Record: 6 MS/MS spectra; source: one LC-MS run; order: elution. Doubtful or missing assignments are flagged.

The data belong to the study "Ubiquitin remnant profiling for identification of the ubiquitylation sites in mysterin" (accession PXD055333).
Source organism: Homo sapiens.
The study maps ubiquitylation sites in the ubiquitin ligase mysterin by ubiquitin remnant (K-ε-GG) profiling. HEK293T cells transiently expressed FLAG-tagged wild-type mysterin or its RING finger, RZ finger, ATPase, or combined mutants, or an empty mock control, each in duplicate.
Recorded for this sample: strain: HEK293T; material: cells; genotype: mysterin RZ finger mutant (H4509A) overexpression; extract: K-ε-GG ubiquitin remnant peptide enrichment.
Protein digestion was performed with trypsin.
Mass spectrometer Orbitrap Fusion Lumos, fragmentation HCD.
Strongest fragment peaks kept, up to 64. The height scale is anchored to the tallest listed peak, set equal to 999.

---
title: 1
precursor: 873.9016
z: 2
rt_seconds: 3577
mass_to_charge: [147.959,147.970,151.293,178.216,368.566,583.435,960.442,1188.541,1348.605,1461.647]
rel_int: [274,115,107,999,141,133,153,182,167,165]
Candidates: {"DAVLC(+57.02)VEC(+57.02)GYK(+114.04)YR": "90%"}
Modifications: carbamidomethylation on C5, carbamidomethylation on C8 and a diglycine remnant of ubiquitin on K11; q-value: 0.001; Protein: DNA mismatch repair protein Msh3 (MSH3, P20585); Protein's organism: Homo sapiens
Fragment ions: 1188.54 y8; 1461.65 y10; 960.44 y6

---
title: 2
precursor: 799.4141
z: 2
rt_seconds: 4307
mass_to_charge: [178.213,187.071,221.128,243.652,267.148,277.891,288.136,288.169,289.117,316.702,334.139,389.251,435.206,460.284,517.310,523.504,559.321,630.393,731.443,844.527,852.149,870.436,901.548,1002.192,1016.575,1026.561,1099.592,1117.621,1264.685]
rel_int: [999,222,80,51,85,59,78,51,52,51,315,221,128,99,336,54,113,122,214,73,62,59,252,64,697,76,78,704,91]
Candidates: {"LFKQEKK(+114.04)M(+15.99)QC(+57.02)K": "55%", "LFKQEK(+114.04)KM(+15.99)QC(+57.02)K": "25%"}
Localization is not certain.
Fragment ions, taking the likeliest candidate: 1016.58 b7; 517.31 b4; 389.25 b3; 435.21 y3

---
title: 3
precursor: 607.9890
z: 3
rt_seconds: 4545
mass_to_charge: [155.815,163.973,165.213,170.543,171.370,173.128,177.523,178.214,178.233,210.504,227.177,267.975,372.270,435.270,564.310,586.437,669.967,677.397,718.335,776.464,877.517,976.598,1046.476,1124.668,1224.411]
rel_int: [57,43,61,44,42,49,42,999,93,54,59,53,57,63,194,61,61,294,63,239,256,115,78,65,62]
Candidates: {"MSQEK(+114.04)QVTVLELFR": "90%"}
Modifications: a diglycine remnant of ubiquitin on K5; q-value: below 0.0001
Fragment ions: 677.40 y5; 877.52 y7; 776.46 y6; 564.31 y4; 976.60 y8; 1046.48 b8; 435.27 y3

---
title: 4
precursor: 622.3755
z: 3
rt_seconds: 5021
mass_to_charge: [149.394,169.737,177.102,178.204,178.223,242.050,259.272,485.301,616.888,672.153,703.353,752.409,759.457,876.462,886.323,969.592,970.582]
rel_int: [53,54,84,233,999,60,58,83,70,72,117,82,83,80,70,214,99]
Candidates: {"VAAK(+114.04)LEVAPISDIIAIK": "60%"}
Fragment ions: 969.59 y9; 485.30 y9++; 759.46 y7

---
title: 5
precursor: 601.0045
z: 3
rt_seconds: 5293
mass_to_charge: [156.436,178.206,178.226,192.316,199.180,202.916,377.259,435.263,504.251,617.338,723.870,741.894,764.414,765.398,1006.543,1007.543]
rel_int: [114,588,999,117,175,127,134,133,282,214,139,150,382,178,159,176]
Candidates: {"EPLIATAVK(+114.04)FLQNSR": "90%"}
Modifications: a diglycine remnant of ubiquitin on K9; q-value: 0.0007; Protein: Peroxisomal membrane protein PEX14 (PEX14, O75381); Protein's organism: Homo sapiens
Fragment ions: 764.41 y6; 504.25 y4; 617.34 y5; 1007.54 y7 isotope; 1006.54 y7; 435.26 b4-H2O

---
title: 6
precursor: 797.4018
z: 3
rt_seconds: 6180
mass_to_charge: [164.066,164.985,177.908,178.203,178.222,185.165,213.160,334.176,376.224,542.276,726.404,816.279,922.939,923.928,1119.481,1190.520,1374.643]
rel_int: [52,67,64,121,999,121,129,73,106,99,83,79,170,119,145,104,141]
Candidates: {"IVYVAPMK(+114.04)ALAAEMTDYFSR": "90%"}
Modifications: a diglycine remnant of ubiquitin on K8; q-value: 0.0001; Protein: Activating signal cointegrator 1 complex subunit 3 (ASCC3, Q8N3C0); Protein's organism: Homo sapiens
Fragment ions: 922.94 y15++; 1119.48 y9; 1374.64 y12; 213.16 b2; 185.17 a2; 376.22 b3; 1190.52 y10; 542.28 int APMK(+114.04); 334.18 int YVA